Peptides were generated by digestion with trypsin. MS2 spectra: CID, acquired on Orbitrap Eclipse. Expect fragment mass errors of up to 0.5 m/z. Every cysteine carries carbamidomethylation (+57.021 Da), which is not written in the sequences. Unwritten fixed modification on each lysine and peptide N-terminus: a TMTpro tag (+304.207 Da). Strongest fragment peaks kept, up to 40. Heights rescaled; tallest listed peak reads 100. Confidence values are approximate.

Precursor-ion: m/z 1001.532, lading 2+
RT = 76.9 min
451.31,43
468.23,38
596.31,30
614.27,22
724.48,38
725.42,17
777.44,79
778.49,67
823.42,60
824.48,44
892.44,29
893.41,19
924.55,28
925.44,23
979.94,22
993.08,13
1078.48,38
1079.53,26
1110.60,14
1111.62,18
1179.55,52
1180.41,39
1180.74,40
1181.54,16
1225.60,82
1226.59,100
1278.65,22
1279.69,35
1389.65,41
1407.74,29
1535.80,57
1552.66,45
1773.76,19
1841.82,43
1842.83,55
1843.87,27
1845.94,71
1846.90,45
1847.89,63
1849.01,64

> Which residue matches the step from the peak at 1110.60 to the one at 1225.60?
Gap: 115.00 | Match: aspartate (D) | Residue mass: 115.03

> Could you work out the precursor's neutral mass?
Neutral mass = 2 × (m/z − 1.00728) = 2001.049 Da.

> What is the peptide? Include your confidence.
- YGAQVTWDYYK	near certain, 99%

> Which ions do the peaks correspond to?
[(451.31, "y1"), (614.27, "y2"), (777.44, "y3"), (892.44, "y4"), (1078.48, "y5"), (1179.55, "y6"), (1278.65, "y7"), (468.23, "b1"), (596.31, "b3"), (724.48, "b4"), (823.42, "b5"), (924.55, "b6"), (1110.60, "b7"), (1225.60, "b8"), (1389.65, "y8-NH3"), (725.42, "b4+i"), (893.41, "y4+i"), (1079.53, "y5+i"), (1180.41, "y6+i")]